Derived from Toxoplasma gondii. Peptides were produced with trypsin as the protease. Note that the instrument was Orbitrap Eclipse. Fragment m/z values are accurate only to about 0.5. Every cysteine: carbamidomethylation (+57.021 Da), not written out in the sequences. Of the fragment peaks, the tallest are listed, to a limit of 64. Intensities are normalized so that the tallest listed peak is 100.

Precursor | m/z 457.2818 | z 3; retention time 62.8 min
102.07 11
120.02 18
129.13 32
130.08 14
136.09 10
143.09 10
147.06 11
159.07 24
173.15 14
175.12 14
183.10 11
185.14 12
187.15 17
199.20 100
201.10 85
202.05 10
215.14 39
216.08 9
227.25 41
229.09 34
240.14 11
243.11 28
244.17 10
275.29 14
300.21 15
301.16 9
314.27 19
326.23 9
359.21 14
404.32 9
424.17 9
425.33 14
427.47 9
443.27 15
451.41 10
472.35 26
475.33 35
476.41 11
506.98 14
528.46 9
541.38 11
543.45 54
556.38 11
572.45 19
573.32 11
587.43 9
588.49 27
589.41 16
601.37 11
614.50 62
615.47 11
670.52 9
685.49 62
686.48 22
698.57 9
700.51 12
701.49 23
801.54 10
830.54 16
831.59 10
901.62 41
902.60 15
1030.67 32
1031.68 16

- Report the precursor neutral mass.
  1368.824 Da, the result of (m/z minus 1.00728) times 3.

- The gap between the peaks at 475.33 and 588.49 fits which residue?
  Observed 113.16, residue mass 113.08, matched to leucine or isoleucine (L/I).

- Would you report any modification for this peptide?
  No reportable modification.

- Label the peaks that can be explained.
  y1	147.06
y2	275.29
y3	404.32
y4	475.33
y5	588.49
y6	701.49
y7	830.54
y8	901.62
y9	1030.67
y10²⁺	572.45
b2	227.25
y1-H2O	129.13
b6-H2O²⁺	326.23
a2	199.20
y4+i	476.41
y7+i	831.59
y8+i	902.60
y9+i	1031.68

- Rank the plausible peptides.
  ILLEAELLAEKK (99%)

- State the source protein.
  EF hand domain-containing protein (TGME49_227800, S8GFP6), residues 690 to 701.